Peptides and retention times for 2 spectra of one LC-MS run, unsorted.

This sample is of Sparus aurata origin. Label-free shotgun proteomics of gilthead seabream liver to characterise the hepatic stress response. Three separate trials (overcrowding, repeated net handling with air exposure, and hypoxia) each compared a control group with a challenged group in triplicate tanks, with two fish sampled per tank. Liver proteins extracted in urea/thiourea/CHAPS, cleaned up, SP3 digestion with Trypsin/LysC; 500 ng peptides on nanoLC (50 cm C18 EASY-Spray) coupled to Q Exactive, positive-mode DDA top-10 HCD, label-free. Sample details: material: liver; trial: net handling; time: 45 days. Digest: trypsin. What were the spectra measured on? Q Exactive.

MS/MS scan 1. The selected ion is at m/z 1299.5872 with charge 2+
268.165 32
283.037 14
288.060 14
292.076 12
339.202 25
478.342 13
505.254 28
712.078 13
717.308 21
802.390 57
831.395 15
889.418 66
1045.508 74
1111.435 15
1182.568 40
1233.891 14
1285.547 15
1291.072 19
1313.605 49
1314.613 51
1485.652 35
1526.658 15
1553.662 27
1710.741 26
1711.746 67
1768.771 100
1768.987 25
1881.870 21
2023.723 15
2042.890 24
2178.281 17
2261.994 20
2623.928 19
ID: PVAASMC[+57.0215]IGPEGDMHGVSPAEC[+57.0215]AVR
Reliability: 99%
Ions assigned: 505.25 -> y4+; 802.39 -> y7+ +PAE; 889.42 -> y8+ +S; 1045.51 -> y10+ +GV; 1182.57 -> y11+ +H; 1313.61 -> y12+ +M; 1485.65 -> y14+ +GD; 1711.75 -> y16+ +PE; 1768.77 -> y17+ +G; 1881.87 -> y18+ +I; 268.17 -> b3+ +PVA; 339.20 -> b4+ +A; 717.31 -> b7+ +SMC[+57.0215]; 1285.55 -> b13+; 1553.66 -> b15+ +MH; 1291.07 -> prec-NH3++; 292.08 -> internal MC[+57.0215]; 1314.61 -> y12+ M+1
RT (min): 79.7

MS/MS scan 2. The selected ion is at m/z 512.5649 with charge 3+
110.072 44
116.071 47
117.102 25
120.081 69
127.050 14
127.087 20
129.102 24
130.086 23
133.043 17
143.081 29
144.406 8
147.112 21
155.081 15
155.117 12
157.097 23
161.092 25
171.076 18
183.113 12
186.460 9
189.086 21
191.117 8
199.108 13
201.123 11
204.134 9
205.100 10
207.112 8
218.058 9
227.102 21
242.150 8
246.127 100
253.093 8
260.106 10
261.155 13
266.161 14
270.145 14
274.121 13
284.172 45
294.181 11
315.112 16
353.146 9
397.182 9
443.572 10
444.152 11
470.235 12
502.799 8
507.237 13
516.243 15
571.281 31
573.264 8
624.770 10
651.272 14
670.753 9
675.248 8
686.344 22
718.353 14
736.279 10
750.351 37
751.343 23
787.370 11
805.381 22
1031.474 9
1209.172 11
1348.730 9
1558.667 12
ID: STVC[+57.0215]GPESFTADHK
Reliability: 99%
Ions assigned: 147.11 -> y1+ +K; 284.17 -> y2+ +H; 470.24 -> y4+ +AD; 571.28 -> y5+ +T; 718.35 -> y6+ +F; 805.38 -> y7+ +S; 1031.47 -> y9+ +PE; 516.24 -> y9++; 624.77 -> y11++ +C[+57.0215]G; 189.09 -> b2+ +ST; 129.10 -> y1-H2O+; 130.09 -> y1-NH3+; 266.16 -> y2-H2O+; 787.37 -> y7-H2O+; 507.24 -> y9-H2O++; 171.08 -> b2-H2O+; 270.15 -> b3-H2O+; 161.09 -> a2+; 315.11 -> internal C[+57.0215]GP; 444.15 -> internal C[+57.0215]GPE; 110.07 -> imm H; 120.08 -> imm F; 133.04 -> imm C(cam)
RT (min): 32.5